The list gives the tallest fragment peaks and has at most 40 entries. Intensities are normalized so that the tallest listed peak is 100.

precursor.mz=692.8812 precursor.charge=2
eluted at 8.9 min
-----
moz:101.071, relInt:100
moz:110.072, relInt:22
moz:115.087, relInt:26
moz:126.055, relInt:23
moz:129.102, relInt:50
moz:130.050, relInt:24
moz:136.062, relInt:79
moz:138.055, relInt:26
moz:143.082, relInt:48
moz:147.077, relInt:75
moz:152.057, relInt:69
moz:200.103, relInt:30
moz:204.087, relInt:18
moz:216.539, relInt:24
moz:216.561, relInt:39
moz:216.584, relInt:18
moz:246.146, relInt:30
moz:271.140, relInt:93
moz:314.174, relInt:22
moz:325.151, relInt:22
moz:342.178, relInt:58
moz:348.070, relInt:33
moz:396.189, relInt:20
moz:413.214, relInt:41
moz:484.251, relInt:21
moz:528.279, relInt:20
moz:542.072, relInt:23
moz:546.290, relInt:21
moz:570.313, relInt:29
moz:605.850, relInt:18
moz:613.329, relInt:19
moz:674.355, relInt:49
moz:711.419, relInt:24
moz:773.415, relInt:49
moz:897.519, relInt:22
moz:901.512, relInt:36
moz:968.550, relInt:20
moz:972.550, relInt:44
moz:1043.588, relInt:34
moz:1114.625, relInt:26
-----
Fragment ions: 147.077 = y1 | 246.146 = y2 | 546.290 = y5 | 674.355 = y7 | 773.415 = y8 | 901.512 = y9 | 972.550 = y10 | 1043.588 = y11 | 1114.625 = y12 | 143.082 = b2 | 271.140 = b3 | 342.178 = b4 | 413.214 = b5 | 484.251 = b6 | 711.419 = b8 | 570.313 = b13^2+ | 130.050 = y1-NH3 | 528.279 = y5-H2O | 613.329 = y13-NH3^2+ | 325.151 = b4-NH3 | 396.189 = b5-NH3 | 115.087 = a2 | 200.103 = internal-AQ | 101.071 = imm(Q)
Best candidate: AAQAAAKVGAKGDVQ
P(correct): 99%
Modified residues: none
Calculated mass: 1383.7470 Da
Intensity explained: 65%
Bond coverage: 10 of 14
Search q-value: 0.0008
Source protein: Cytochrome b-c1 complex subunit 2, mitochondrial (HERILL_LOCUS4896, A0A7R8UJR1)
Organism: Hermetia illucens
Neutral mass: 1383.748 Da
Stretches of unproven order: G9-A10, K11-D13

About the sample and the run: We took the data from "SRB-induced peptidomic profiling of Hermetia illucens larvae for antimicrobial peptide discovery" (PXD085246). The material is from Hermetia illucens. Conditions of this sample: material: whole larvae; time: fifth-instar larvae, 24 h after challenge; treatment: untreated control; extract: 8 M urea lysate, ultrafiltration filtrate (peptides). Proteolytic digestion was not part of the sample preparation. Fragmentation by HCD; spectra measured on Q Exactive HF-X.